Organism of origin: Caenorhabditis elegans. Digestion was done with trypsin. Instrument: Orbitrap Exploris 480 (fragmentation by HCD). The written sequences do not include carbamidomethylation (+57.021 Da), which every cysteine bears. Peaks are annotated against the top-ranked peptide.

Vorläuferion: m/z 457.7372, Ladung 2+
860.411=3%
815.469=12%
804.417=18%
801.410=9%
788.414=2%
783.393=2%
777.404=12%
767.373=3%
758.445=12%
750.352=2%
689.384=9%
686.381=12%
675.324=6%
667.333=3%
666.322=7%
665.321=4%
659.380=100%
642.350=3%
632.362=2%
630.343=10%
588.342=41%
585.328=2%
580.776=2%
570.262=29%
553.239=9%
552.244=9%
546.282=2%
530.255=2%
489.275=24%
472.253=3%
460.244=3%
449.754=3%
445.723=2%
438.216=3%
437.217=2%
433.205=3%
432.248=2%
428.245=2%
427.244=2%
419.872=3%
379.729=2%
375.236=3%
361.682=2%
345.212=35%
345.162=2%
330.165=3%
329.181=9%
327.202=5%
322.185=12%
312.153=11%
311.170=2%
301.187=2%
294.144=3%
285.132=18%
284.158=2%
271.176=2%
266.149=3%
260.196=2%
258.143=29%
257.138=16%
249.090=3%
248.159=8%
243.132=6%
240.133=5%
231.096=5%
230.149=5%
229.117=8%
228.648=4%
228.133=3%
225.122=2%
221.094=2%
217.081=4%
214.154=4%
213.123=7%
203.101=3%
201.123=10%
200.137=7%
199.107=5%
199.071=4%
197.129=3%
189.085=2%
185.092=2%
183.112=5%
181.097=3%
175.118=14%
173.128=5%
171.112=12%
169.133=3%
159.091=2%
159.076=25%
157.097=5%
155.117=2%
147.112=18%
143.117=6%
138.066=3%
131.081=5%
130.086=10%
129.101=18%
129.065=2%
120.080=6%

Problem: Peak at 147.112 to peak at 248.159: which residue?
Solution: It works out to 101.047, which fits threonine (T) (residue mass 101.048).

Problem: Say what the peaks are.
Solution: 147.112 y1 +K; 248.159 y2 +T; 345.212 y3 +P; 460.244 y4 +D; 630.343 y6 +GL; 777.404 y7 +F; 285.132 b2 +HF; 570.262 b5 +GLD; 129.101 y1-H2O; 130.086 y1-NH3; 230.149 y2-H2O; 327.202 y3-H2O; 552.244 b5-H2O; 750.352 b7-H2O; 257.138 a2; 433.205 internal FGLD; 120.080 imm. F

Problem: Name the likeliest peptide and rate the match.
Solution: HFGLDPTK
Chance of being right: 0.90
Other contenders: n/a

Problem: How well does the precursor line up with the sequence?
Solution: Calc. m/z 457.7402, error -6.5 ppm.

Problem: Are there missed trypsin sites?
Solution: Zero missed sites.

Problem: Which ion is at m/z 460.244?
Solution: The peak at m/z 460.244 is the ion y4, which here means the last 4 residues (DPTK), charge 1+.

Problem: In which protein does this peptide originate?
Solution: Ubiquitin carboxyl-terminal hydrolase (usp-5, A0A8D9I6U5), residues 272 to 279.